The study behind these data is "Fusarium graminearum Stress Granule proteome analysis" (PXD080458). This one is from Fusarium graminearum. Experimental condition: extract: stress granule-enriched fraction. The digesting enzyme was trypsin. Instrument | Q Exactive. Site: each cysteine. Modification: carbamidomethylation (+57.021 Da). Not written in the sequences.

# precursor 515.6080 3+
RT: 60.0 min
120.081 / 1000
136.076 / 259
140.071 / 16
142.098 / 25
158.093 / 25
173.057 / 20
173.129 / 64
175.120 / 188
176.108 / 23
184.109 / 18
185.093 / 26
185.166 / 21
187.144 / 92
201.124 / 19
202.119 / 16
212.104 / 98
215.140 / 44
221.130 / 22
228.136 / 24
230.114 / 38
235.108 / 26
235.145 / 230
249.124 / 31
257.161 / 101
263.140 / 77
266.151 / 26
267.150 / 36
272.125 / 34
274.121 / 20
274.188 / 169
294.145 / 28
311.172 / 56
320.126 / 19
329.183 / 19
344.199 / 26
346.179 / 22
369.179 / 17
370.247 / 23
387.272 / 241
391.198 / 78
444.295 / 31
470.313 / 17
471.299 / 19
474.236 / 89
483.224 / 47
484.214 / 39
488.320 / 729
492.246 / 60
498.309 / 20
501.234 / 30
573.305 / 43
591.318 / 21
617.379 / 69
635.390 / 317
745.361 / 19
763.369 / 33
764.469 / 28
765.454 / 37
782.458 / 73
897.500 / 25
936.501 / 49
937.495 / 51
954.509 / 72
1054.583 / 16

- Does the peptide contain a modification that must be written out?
  No, nothing to report.

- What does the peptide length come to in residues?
  Its length is 13 residues.

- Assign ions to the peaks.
  175.120 [y1+], 274.188 [y2+], 387.272 [y3+], 488.320 [y4+], 635.390 [y5+], 782.458 [y6+], 954.509 [y8+], 263.140 [b2+], 391.198 [b3+], 492.246 [b4+], 591.318 [b5+], 763.369 [b7+], 158.093 [y1-NH3+], 257.161 [y2-NH3+], 370.247 [y3-NH3+], 470.313 [y4-H2O+], 471.299 [y4-NH3+], 617.379 [y5-H2O+], 936.501 [y8-H2O+], 474.236 [b4-H2O+], 573.305 [b5-H2O+], 745.361 [b7-H2O+], 235.145 [a2+], 173.057 [internal GD], 173.129 [internal TV-CO], 187.144 [internal TI-CO], 201.124 [internal TV], 202.119 [internal QT-CO], 212.104 [internal QT-H2O], 215.140 [internal TI], 221.130 [internal FT-CO], 228.136 [internal VQ], 230.114 [internal QT], 249.124 [internal FT], 272.125 [internal VGD], 311.172 [internal VQT-H2O], 320.126 [internal GDF], 329.183 [internal VQT], 120.081 [imm(F)], 136.076 [imm(Y)]

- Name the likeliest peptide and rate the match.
  YVQTVGDFFTIVR, probability 99%

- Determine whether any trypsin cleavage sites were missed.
  No.

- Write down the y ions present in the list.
  y1, y2, y3, y4, y5, y6 and y8.